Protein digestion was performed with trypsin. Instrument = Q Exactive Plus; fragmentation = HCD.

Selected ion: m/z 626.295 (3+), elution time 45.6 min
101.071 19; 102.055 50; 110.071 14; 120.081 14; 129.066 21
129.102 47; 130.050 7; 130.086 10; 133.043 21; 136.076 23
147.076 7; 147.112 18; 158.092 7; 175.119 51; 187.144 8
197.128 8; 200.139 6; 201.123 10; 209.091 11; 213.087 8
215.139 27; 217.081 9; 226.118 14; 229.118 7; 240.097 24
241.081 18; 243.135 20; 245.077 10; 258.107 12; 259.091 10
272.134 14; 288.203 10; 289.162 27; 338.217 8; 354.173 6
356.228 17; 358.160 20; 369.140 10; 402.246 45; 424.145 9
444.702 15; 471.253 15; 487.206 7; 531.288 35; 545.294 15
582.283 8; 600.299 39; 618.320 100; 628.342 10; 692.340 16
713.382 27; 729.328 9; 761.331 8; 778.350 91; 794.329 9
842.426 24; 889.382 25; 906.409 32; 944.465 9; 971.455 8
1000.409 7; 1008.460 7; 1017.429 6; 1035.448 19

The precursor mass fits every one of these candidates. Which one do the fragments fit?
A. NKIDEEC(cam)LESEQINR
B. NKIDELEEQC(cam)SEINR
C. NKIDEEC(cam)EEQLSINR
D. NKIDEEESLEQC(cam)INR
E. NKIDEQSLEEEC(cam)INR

Candidate B. b and y ions matched in the spectrum: 9 for A, 14 for B, 9 for C, 8 for D and 7 for E.

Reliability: confident
Assignments: 101.07 Imm-Q | 102.06 Imm-E | 133.04 Imm-C(cam) | 158.09 y1-NH3 | 175.12 y1 | 201.12 ID-CO internal | 215.14 EL-CO internal | 217.08 SE internal | 226.12 b2-NH3 | 229.12 ID internal | 240.10 EQ-H2O internal | 241.08 EE-H2O internal | 243.14 EL internal | 245.08 DE internal | 258.11 EQ internal | 259.09 EE internal | 272.13 y2-NH3 | 289.16 y2 | 338.22 b3-H2O | 356.23 b3 | 358.16 IDE internal | 402.25 y3 | 444.70 y7-H2O^2 | 471.25 b4 | 487.21 DELE internal | 531.29 y4 | 582.28 b5-H2O | 600.30 b5 | 618.32 y5 | 713.38 b6 | 761.33 y12^2 | 778.35 y6 | 842.43 b7 | 889.38 y7-NH3 | 906.41 y7 | 1035.45 y8